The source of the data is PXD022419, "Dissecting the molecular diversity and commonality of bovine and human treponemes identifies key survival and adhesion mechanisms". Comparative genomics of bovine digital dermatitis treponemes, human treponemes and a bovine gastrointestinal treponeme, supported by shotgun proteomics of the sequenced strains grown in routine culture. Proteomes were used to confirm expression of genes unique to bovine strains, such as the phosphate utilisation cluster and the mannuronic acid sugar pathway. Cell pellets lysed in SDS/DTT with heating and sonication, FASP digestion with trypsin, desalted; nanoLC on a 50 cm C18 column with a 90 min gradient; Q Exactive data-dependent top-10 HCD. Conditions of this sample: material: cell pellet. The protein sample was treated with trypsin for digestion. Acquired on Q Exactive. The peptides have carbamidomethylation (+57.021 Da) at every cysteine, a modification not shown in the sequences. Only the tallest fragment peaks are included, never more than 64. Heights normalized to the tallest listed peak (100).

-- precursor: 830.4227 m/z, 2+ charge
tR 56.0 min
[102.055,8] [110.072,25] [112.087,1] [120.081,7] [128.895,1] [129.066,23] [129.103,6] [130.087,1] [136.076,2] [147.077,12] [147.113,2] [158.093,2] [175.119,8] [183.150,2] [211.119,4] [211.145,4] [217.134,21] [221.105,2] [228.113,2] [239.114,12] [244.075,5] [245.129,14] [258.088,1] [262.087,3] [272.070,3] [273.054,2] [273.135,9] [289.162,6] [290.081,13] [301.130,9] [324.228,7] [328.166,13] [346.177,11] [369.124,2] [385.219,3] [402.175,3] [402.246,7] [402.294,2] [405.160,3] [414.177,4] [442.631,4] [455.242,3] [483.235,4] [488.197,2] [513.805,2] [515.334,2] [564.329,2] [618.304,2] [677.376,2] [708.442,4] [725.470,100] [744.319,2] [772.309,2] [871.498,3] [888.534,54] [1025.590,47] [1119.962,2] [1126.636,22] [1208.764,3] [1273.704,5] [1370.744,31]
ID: ECPFTHYPLILGGR (prob. 0.99)
Modifications: only the fixed ones; Chemical formula: C76H114N20O20S; Theoretical neutral mass: 1658.8239 Da; Intensity explained: 80%; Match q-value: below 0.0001; Observed mass: 1658.831 Da
Annotated peaks: y7 = 725.470 | y8 = 888.534 | y9 = 1025.590 | H immonium = 110.072 | y10 = 1126.636 | internal PF-CO = 217.134 | internal PF = 245.129 | b2 = 290.081 | internal PFT-H2O = 328.166 | internal TH = 239.114 | internal PFT = 346.177 | internal HY = 301.130 | internal HY-CO = 273.135 | y1 = 175.119 | a1 = 102.055 | y4 = 402.246 | F immonium = 120.081 | internal PLI = 324.228 | y3 = 289.162 | y11 = 1273.704 | y7-NH3 = 708.442 | internal PL = 211.145 | internal PFTH = 483.235 | internal TH-CO = 211.119 | internal CPF = 405.160 | a2 = 262.087 | y4-NH3 = 385.219 | internal THY = 402.175 | y8-NH3 = 871.498 | b2-H2O = 272.070 | a6 = 744.319 | y1-NH3 = 158.093 | internal PL-CO = 183.150 | b6 = 772.309 | y12-NH3²⁺ = 677.376 | b3-H2O = 369.124 | y5 = 515.334 | internal TH-H2O = 221.105 | Y immonium = 136.076 | R-NH3 immonium = 112.087